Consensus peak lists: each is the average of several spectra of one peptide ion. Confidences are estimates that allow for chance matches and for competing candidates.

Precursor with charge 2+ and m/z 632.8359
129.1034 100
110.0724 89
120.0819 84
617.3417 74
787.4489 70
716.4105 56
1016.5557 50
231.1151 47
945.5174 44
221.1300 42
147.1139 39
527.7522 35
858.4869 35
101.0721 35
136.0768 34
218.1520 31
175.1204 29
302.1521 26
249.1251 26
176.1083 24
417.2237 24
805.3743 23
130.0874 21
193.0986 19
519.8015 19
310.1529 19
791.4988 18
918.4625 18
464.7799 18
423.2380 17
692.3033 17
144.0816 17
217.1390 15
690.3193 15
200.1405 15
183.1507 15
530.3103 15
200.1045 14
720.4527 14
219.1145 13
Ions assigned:
y1	175.1204
y4	417.2237
y5	530.3103
y6	617.3417
y7	716.4105
y8	787.4489
y9	858.4869
y10	945.5174
y11	1016.5557
b2	249.1251
b2-H2O	231.1151
b3-H2O	302.1521
a2	221.1300
Imm-F	120.0819
Possible identities:
#1 FTASAAVSIGNAR, 99%
Modified residues: none
Order not shown by the fragments: F1-T2, G10-A12

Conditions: In terms of species, the sample is from Escherichia coli. Fragmentation was carried out by HCD.